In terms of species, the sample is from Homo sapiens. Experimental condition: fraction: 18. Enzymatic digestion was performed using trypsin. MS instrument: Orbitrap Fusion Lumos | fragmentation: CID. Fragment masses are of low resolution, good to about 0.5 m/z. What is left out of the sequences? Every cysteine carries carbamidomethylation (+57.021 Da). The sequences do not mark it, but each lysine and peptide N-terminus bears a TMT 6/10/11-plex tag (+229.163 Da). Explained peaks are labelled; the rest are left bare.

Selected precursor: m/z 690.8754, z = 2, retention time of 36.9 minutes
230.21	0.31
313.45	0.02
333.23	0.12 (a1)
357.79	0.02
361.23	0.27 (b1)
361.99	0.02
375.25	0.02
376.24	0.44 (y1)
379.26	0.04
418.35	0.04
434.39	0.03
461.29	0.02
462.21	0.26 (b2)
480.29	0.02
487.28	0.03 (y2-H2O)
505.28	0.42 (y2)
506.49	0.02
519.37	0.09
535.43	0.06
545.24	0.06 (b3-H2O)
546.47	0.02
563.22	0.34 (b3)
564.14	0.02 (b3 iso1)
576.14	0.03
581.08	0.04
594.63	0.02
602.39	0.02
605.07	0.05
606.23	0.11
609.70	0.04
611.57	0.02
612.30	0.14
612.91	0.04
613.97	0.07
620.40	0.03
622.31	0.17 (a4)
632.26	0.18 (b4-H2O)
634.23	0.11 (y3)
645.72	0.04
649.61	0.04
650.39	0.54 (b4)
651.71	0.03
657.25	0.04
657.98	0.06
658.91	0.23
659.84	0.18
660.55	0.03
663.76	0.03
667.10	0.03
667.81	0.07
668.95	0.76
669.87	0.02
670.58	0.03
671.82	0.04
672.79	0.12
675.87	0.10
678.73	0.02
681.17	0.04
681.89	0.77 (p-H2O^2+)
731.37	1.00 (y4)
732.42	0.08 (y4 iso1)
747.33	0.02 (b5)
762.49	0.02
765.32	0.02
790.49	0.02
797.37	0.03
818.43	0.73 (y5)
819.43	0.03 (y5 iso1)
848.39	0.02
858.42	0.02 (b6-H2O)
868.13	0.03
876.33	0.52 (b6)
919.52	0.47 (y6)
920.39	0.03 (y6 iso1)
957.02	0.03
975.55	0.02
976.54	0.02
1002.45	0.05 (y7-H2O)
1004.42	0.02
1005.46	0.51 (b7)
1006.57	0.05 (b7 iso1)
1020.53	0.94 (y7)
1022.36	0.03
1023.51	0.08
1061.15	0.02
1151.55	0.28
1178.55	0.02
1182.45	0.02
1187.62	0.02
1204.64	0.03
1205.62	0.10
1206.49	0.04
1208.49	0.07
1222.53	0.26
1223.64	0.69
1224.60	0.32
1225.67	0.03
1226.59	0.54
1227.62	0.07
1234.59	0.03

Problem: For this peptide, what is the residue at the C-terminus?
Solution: K (lysine).

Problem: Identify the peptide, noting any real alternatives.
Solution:
- MTTSPEEK | 99%

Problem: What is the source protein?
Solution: GMP synthase [glutamine-hydrolyzing] (GMPS, P49915), residues 329 to 336.